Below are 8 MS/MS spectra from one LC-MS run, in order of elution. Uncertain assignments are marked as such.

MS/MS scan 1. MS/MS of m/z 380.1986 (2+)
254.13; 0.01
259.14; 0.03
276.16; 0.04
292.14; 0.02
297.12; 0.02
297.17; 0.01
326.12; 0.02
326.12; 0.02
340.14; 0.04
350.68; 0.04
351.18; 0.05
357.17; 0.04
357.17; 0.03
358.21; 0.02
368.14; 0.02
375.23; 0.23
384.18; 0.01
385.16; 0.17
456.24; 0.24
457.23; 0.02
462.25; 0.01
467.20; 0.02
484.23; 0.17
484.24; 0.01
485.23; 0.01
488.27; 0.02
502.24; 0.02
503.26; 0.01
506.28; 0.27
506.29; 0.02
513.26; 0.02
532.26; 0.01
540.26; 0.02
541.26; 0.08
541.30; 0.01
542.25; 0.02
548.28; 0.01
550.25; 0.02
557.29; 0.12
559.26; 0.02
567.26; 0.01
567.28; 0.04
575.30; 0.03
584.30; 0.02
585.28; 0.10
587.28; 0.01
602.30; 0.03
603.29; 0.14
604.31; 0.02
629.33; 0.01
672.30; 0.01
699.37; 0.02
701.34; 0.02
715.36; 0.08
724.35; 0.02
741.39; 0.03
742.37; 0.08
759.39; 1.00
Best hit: unassigned

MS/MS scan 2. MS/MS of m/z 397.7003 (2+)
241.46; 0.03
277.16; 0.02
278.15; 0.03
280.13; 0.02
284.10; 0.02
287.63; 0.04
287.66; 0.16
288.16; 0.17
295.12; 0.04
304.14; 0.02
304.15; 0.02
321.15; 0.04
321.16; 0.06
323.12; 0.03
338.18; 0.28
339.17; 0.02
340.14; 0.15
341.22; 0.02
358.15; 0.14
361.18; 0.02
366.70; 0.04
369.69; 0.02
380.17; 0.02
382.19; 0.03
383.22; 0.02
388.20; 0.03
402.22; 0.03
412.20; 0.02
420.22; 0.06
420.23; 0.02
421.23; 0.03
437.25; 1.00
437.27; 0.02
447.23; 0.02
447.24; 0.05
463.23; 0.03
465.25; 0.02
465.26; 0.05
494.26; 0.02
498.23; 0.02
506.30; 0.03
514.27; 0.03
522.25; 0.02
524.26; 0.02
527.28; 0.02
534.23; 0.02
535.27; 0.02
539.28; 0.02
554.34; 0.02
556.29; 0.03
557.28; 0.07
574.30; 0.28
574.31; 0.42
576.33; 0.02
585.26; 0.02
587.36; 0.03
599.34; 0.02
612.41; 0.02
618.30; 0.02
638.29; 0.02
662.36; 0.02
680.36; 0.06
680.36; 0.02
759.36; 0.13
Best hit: unknown

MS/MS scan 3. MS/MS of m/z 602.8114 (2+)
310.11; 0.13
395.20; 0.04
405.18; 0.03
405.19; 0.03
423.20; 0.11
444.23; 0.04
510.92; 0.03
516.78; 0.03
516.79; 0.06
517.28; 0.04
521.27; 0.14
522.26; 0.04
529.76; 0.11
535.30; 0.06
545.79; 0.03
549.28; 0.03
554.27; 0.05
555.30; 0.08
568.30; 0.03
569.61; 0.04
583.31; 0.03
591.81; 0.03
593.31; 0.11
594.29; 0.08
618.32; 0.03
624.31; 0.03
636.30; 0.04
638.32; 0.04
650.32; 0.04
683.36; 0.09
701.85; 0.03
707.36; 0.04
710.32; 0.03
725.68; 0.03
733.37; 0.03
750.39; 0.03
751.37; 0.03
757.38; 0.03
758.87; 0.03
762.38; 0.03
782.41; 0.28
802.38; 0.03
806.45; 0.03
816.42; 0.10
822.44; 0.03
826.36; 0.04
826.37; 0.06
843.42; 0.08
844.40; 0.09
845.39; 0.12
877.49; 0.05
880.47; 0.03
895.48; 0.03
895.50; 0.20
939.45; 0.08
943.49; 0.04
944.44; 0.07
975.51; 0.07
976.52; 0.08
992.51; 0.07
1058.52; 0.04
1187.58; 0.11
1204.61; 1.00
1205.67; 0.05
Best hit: no peptide assigned

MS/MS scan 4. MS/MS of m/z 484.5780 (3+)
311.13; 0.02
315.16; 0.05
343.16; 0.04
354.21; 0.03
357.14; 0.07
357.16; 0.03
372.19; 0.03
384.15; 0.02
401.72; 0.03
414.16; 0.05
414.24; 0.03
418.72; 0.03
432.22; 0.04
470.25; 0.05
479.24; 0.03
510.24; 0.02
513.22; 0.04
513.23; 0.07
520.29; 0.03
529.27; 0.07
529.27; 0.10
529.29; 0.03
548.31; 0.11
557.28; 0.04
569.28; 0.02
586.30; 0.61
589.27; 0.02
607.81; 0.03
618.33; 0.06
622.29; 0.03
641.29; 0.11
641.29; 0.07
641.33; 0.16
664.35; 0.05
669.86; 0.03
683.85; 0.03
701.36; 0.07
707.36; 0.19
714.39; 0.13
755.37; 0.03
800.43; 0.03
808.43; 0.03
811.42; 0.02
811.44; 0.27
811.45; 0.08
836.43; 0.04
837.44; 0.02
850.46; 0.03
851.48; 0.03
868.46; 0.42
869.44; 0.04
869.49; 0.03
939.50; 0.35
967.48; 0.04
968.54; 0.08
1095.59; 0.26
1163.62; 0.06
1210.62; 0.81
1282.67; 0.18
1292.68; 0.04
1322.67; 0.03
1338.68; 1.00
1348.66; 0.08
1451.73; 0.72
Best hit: none found

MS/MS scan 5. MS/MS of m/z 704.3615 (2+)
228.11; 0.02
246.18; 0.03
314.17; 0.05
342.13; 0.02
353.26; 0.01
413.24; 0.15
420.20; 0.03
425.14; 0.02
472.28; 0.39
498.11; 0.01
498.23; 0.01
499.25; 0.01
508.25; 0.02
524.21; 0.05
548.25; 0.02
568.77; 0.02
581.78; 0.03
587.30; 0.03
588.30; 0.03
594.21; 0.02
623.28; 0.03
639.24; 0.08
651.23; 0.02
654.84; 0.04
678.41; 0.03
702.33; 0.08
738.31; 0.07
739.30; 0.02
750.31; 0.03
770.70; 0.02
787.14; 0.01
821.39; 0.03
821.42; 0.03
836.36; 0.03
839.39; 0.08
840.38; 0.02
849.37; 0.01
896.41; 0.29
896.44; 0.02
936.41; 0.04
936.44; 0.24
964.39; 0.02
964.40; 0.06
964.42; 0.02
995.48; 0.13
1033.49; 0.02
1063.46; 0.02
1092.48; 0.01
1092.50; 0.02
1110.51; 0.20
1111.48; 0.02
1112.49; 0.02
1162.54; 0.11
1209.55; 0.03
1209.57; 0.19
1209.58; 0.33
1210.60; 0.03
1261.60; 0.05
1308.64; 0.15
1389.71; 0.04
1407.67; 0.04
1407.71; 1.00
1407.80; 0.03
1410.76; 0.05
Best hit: VVVDMQMDSKGAK (uncertain, 50%) / something else (uncertain, 50%)
Peak assignments:
228.11; 0.02 "unassigned"
246.18; 0.03 "unassigned"
314.17; 0.05 "unassigned"
342.13; 0.02 "unassigned"
353.26; 0.01 "unassigned"
413.24; 0.15 "b4"
420.20; 0.03 "unassigned"
425.14; 0.02 "unassigned"
472.28; 0.39 "unassigned"
498.11; 0.01 "unassigned"
498.23; 0.01 "y9++"
499.25; 0.01 "unassigned"
508.25; 0.02 "unassigned"
524.21; 0.05 "unassigned"
548.25; 0.02 "unassigned"
568.77; 0.02 "unassigned"
581.78; 0.03 "unassigned"
587.30; 0.03 "y6-H2O"
588.30; 0.03 "y6-NH3"
594.21; 0.02 "unassigned"
623.28; 0.03 "unassigned"
639.24; 0.08 "unassigned"
651.23; 0.02 "unassigned"
654.84; 0.04 "unassigned"
678.41; 0.03 "unassigned"
702.33; 0.08 "unassigned"
738.31; 0.07 "unassigned"
739.30; 0.02 "unassigned"
750.31; 0.03 "unassigned"
770.70; 0.02 "unassigned"
787.14; 0.01 "unassigned"
821.39; 0.03 "unassigned"
821.42; 0.03 "unassigned"
836.36; 0.03 "unassigned"
839.39; 0.08 "unassigned"
840.38; 0.02 "unassigned"
849.37; 0.01 "unassigned"
896.41; 0.29 "unassigned"
896.44; 0.02 "unassigned"
936.41; 0.04 "unassigned"
936.44; 0.24 "unassigned"
964.39; 0.02 "unassigned"
964.40; 0.06 "unassigned"
964.42; 0.02 "unassigned"
995.48; 0.13 "y9"
1033.49; 0.02 "unassigned"
1063.46; 0.02 "unassigned"
1092.48; 0.01 "y10-H2O"
1092.50; 0.02 "unassigned"
1110.51; 0.20 "y10"
1111.48; 0.02 "unassigned"
1112.49; 0.02 "unassigned"
1162.54; 0.11 "unassigned"
1209.55; 0.03 "y11"
1209.57; 0.19 "unassigned"
1209.58; 0.33 "unassigned"
1210.60; 0.03 "unassigned"
1261.60; 0.05 "b12"
1308.64; 0.15 "y12"
1389.71; 0.04 "unassigned"
1407.67; 0.04 "unassigned"
1407.71; 1.00 "unassigned"
1407.80; 0.03 "unassigned"
1410.76; 0.05 "unassigned"

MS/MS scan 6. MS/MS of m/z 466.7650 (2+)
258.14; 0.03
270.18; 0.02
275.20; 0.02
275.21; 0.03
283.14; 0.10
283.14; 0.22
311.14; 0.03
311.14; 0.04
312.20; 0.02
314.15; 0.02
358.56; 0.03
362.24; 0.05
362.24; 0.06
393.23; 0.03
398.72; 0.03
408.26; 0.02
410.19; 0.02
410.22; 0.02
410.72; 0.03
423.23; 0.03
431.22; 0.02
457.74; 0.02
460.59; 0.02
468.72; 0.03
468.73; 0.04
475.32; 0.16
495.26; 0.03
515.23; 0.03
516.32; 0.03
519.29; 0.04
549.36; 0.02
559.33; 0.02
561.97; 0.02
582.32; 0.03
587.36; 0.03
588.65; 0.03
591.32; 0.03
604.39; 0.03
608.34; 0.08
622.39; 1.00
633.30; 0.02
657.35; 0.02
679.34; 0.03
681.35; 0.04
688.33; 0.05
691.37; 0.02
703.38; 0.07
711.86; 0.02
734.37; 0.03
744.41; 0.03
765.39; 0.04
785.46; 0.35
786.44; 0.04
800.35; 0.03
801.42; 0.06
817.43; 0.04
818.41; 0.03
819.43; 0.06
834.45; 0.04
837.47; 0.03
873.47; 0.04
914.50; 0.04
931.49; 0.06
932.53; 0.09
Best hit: FYFISKK (probable, 85%) / something else (outside chance, 15%)
Modified residues: none
Precursor error: -1.4 ppm
Cleavages seen: 5 of 6
Source protein: Uncharacterized protein (D1632_15750, A0A3M7LAF3)
Residues the ladder does not order: none
Peak assignments:
258.14; 0.03 "unassigned"
270.18; 0.02 "unassigned"
275.20; 0.02 "y2"
275.21; 0.03 "unassigned"
283.14; 0.10 "unassigned"
283.14; 0.22 "a2"
311.14; 0.03 "unassigned"
311.14; 0.04 "b2"
312.20; 0.02 "unassigned"
314.15; 0.02 "unassigned"
358.56; 0.03 "unassigned"
362.24; 0.05 "unassigned"
362.24; 0.06 "y3"
393.23; 0.03 "y6++"
398.72; 0.03 "unassigned"
408.26; 0.02 "unassigned"
410.19; 0.02 "unassigned"
410.22; 0.02 "unassigned"
410.72; 0.03 "unassigned"
423.23; 0.03 "unassigned"
431.22; 0.02 "unassigned"
457.74; 0.02 "unassigned"
460.59; 0.02 "unassigned"
468.72; 0.03 "unassigned"
468.73; 0.04 "unassigned"
475.32; 0.16 "y4"
495.26; 0.03 "unassigned"
515.23; 0.03 "unassigned"
516.32; 0.03 "unassigned"
519.29; 0.04 "unassigned"
549.36; 0.02 "unassigned"
559.33; 0.02 "unassigned"
561.97; 0.02 "unassigned"
582.32; 0.03 "unassigned"
587.36; 0.03 "unassigned"
588.65; 0.03 "unassigned"
591.32; 0.03 "unassigned"
604.39; 0.03 "y5-H2O"
608.34; 0.08 "unassigned"
622.39; 1.00 "y5"
633.30; 0.02 "unassigned"
657.35; 0.02 "unassigned"
679.34; 0.03 "unassigned"
681.35; 0.04 "unassigned"
688.33; 0.05 "unassigned"
691.37; 0.02 "unassigned"
703.38; 0.07 "unassigned"
711.86; 0.02 "unassigned"
734.37; 0.03 "unassigned"
744.41; 0.03 "unassigned"
765.39; 0.04 "unassigned"
785.46; 0.35 "y6"
786.44; 0.04 "unassigned"
800.35; 0.03 "unassigned"
801.42; 0.06 "unassigned"
817.43; 0.04 "unassigned"
818.41; 0.03 "unassigned"
819.43; 0.06 "unassigned"
834.45; 0.04 "unassigned"
837.47; 0.03 "unassigned"
873.47; 0.04 "unassigned"
914.50; 0.04 "unassigned"
931.49; 0.06 "unassigned"
932.53; 0.09 "parent"

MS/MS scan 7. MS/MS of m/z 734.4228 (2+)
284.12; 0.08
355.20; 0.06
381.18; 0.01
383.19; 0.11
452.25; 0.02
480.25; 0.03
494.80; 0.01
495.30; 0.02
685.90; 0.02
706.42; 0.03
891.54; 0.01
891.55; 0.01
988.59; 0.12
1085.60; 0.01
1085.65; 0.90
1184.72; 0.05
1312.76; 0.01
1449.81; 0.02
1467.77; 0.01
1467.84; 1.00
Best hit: none found

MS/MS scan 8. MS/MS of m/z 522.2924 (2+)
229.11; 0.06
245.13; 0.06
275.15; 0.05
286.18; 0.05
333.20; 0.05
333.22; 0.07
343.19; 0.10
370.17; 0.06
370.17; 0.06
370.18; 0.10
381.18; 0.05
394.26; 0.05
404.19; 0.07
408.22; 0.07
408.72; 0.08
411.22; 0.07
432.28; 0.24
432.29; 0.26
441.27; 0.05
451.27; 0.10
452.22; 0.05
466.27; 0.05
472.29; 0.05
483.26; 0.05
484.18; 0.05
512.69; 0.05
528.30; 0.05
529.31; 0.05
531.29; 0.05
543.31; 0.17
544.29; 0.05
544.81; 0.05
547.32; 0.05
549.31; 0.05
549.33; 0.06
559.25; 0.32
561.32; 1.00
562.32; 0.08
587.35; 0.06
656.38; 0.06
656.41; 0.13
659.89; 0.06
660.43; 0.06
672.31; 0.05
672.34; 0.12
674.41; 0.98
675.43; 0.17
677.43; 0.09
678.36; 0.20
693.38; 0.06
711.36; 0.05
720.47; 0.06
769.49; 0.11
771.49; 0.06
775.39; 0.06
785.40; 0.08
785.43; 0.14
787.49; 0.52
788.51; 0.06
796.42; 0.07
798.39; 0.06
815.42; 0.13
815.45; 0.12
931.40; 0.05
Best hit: no peptide assigned

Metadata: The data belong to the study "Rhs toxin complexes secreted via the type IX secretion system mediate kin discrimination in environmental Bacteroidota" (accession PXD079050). Source organism: Chryseobacterium nematophagum. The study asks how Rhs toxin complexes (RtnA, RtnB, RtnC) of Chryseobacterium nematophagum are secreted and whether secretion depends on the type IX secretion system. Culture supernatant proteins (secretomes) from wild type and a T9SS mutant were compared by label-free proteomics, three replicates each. Digestion of the proteins employed trypsin. The mass spectrometer was timsTOF HT.